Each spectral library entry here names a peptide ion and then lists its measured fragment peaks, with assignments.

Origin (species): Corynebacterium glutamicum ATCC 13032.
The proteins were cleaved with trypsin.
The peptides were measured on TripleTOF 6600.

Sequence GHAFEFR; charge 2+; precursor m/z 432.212
110.0731	12	imm(H)
112.0878	3	imm(R-NH3)
116.0721	3	?
120.0832	4	imm(F)
122.0735	9	?
129.1044	3	?
143.1208	2	?
147.1153	2	?
150.0685	2	?
167.0947	6	a2
175.1202	6	y1
178.0637	7	?
190.0988	2	?
191.1201	5	?
195.0882	11	b2
200.1405	2	?
207.1239	2	?
209.1101	2	?
219.1159	3	?
227.8856	2	?
235.1112	4	?
244.1650	4	?
245.1478	2	?
249.1254	2	?
253.9012	2	?
271.9138	3	?
272.8814	3	?
277.1253	2	?
299.8749	2	?
305.1581	4	y2-NH3
306.1425	2	?
315.1821	3	?
318.8752	2	?
322.1886	9	y2
332.8559	1	?
334.1270	1	?
336.8787	6	?
338.1697	1	?
348.1593	2	internal AFE
349.1794	1	?
355.8231	2	?
359.8377	2	?
360.8604	1	?
368.8251	1	?
378.1700	1	?
378.8349	12	?
389.2022	1	?
396.8433	100	?
402.2136	1	?
409.2159	1	?
414.8422	12	?
416.2010	1	?
451.2417	1	?
490.7866	2	?
495.2208	2	?
507.1968	2	?
515.3018	2	?
593.3056	1	?
598.2947	3	y4
630.3190	2	?
669.3385	9	y5
754.6764	5	?
How sure: high, 95%

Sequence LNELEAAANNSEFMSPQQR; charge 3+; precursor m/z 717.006
110.0739	13	?
120.0828	20	imm(F)
129.1037	15	?
136.0770	17	?
141.0822	13	?
158.0966	13	?
159.1046	20	?
169.0992	14	?
173.1087	16	?
175.1193	31	y1
185.1667	100	?
186.1500	11	?
204.1326	30	?
213.1608	32	?
214.1340	16	?
226.1225	38	?
228.1357	20	b2
229.1050	16	?
243.1393	13	?
246.1149	15	?
254.1256	13	?
257.1434	12	?
259.1134	12	?
269.1222	13	?
301.1882	87	?
304.1369	13	?
313.1324	12	?
332.1891	13	?
339.1569	10	?
340.1765	18	?
341.1346	15	?
354.1817	10	internal PQQ
357.1828	18	b3
358.1930	13	?
365.2347	18	?
374.8256	20	?
379.1701	10	?
392.8324	46	?
409.1388	11	?
410.8408	84	?
425.2212	15	?
426.1981	11	?
428.8564	17	?
480.2491	10	?
482.2415	10	?
486.2234	14	internal NELE
499.2096	10	?
511.2596	13	y4-NH3
528.2872	20	y4
536.2247	11	?
543.2328	10	?
548.7460	10	?
557.3120	13	?
568.2782	9	?
573.2530	10	?
585.2990	15	?
599.3092	19	b5
608.6949	13	?
615.3245	64	y5
623.2918	15	?
635.2830	18	?
670.3832	13	?
694.3044	15	?
704.3965	7	?
719.3328	16	?
746.3647	46	y6
747.3511	15	?
749.3062	13	?
756.3283	8	?
774.3790	8	?
776.3591	7	?
791.3999	12	?
794.3711	8	?
805.3566	8	?
822.3964	11	?
826.4960	7	?
863.5034	8	?
869.3497	12	?
893.4264	47	y7
904.3851	5	?
907.4674	5	?
937.4458	13	?
939.5138	14	?
941.4328	10	?
987.4157	5	?
1004.4451	13	y8-H2O
1006.4278	5	?
1022.4792	15	y8
1057.4612	5	?
1058.6200	5	?
1078.5397	10	?
1091.4969	7	y9-H2O
1094.4452	12	?
1098.5846	7	?
1100.6311	7	?
1110.5234	8	b11-NH3
1122.5023	7	?
1212.4166	13	?
1321.5714	5	?
1391.5457	5	?
How sure: very high, 99%

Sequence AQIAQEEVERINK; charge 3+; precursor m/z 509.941
102.0616	2	?
110.0724	5	?
120.0563	3	?
129.1020	4	y1-H2O
130.0775	4	?
136.0641	8	?
147.1138	5	y1
155.0749	3	?
157.1165	4	?
158.0959	3	?
166.0525	6	?
167.0767	3	?
172.1073	3	a2
175.1228	6	?
183.0772	14	b2-NH3
187.1090	3	?
197.1281	5	?
200.1030	24	b2
213.0831	3	?
224.1165	3	?
226.1168	2	?
229.1205	4	?
241.0848	8	?
244.1316	3	y2-NH3
251.1337	3	?
269.1230	2	?
285.1526	3	?
316.8554	2	?
318.8814	2	?
334.8532	2	?
336.8656	2	?
353.1861	2	?
377.2023	2	?
377.8438	2	?
379.0171	3	?
382.1924	2	?
389.2450	2	?
392.8230	2	?
398.2071	2	?
408.2392	2	?
410.2446	2	?
410.7968	4	?
414.8115	2	?
419.7844	2	?
423.1735	2	?
434.2253	3	?
438.8115	5	?
455.8168	5	?
456.8035	100	?
459.2065	2	?
466.2247	3	?
474.8097	10	?
513.2969	2	?
514.2667	3	?
531.2987	5	?
545.2706	2	?
562.2865	3	?
564.2945	3	y9-NH3(2+)
594.2979	2	?
612.3375	4	?
615.3224	2	?
616.3176	3	?
623.2564	2	?
624.3182	2	?
630.3614	3	?
633.3420	5	?
639.3170	2	?
642.3735	2	?
643.3260	4	?
659.3820	9	y5
665.3667	2	?
681.3450	2	?
700.1792	2	?
741.4286	1	y6-NH3
748.3691	5	?
758.4484	13	y6
773.3096	2	?
803.4361	2	?
853.4479	3	?
855.4246	1	?
869.4890	2	y7-H2O
871.4457	3	?
874.6001	6	?
887.4918	4	y7
888.4658	8	?
963.5045	2	?
971.5349	2	?
981.4802	1	?
998.5156	9	y8-H2O
1016.5276	10	y8
1017.5103	2	?
1034.4651	2	?
1059.6429	3	?
1087.5457	3	?
1092.5154	4	?
1093.4198	1	?
1127.5886	5	?
1144.5707	1	?
1215.6266	5	y10
How sure: very high, 99%